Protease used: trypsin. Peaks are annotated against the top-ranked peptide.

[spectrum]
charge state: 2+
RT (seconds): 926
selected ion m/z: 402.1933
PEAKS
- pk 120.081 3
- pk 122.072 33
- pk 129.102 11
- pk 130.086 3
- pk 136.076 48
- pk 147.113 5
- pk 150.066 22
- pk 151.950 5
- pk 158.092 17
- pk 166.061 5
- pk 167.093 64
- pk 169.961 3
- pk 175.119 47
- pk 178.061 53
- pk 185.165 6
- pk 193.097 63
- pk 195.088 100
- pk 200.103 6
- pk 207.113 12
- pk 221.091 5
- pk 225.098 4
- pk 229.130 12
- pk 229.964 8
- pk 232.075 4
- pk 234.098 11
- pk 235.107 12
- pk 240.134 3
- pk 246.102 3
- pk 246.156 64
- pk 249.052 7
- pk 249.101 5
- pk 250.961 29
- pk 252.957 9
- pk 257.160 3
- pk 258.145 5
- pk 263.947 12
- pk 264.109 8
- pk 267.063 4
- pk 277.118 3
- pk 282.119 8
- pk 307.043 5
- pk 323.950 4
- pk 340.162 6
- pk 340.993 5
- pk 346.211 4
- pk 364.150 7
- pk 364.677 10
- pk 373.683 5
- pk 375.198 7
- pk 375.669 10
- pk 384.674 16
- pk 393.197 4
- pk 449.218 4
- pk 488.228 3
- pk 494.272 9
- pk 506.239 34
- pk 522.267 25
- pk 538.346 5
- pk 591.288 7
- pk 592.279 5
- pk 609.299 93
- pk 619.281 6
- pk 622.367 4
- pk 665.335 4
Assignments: 175.119 y1, 246.156 y2, 375.198 y3, 522.267 y4, 609.299 y5, 373.683 y6++, 195.088 b2, 282.119 b3, 158.092 y1-NH3, 229.130 y2-NH3, 591.288 y5-H2O, 592.279 y5-NH3, 364.677 y6-H2O++, 264.109 b3-H2O, 167.093 a2, 207.113 internal SF-CO, 225.098 internal HS, 235.107 internal SF, 277.118 internal FE, 364.150 internal SFE, 120.081 immonium F
Possible sequences:
1. GHSFEAR | 99%
Chemical formula: C34H50N12O11
Share of listed intensity explained: 51%
Bond coverage: 6 of 6
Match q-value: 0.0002
Protein match: 3-methylcrotonyl CoA carboxylase (PTSG_07327, F2UJ36)
Protein positions: 290-296
Protein's organism: Salpingoeca rosetta
Order taken from the database: none